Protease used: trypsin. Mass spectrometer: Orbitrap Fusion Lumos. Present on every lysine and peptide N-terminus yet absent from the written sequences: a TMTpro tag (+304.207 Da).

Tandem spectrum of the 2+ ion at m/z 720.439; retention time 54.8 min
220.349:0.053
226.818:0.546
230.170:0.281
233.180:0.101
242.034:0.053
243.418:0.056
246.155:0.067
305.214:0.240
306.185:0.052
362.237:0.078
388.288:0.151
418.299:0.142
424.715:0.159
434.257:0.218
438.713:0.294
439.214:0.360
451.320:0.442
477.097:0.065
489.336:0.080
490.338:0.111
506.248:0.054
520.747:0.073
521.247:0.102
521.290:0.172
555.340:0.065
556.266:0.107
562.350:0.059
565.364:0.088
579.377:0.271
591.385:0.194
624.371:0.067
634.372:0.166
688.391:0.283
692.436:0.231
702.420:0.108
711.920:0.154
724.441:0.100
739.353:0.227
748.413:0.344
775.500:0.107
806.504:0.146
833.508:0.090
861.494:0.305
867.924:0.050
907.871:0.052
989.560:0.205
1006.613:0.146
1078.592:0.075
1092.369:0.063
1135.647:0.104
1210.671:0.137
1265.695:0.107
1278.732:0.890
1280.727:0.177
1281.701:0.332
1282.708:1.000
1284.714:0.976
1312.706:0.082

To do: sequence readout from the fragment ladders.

The neutral mass is 1438.863 Da for the 2+ precursor at m/z 720.439.

Reading from the C-terminal end, the y series starts at water plus a proton (19.018):
y1 451.320: +432.302 = K(+304.21)
y2 579.377: +128.057 = Q
y4 806.504: +227.127 = possibly A + R, or L/I + N, or Q + V (order not shown)
y6 1006.613: +200.109 = possibly L/I + S, or T + V (order not shown)
End of the y ladder to MH+: 433.26 = E with the terminal +304.21

In the b series, reading runs from the N-terminus and begins at a proton (1.007):
b1 434.257: +433.250 = E with the terminal +304.21
b2 521.290: +87.033 = S
b3 634.372: +113.082 = L/I
b4 748.413: +114.041 = N
b5 861.494: +113.081 = L/I
b6 989.560: +128.066 = Q
Difference between MH+ less water and the last b ion: 432.30 = K(+304.21)

The sequence assigned to this spectrum is ESLNIQK, and its computed mass is 1438.864 Da. Note that the steps do not separate L from I.

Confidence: 99%
Assignments: 305.214 tag ion, 434.257 b1, 451.320 y1, 521.290 b2, 562.350 y2-NH3, 579.377 y2, 634.372 b3, 711.920 parent-NH3^2+, 748.413 b4, 806.504 y4, 833.508 a5, 861.494 b5, 989.560 b6, 1006.613 y6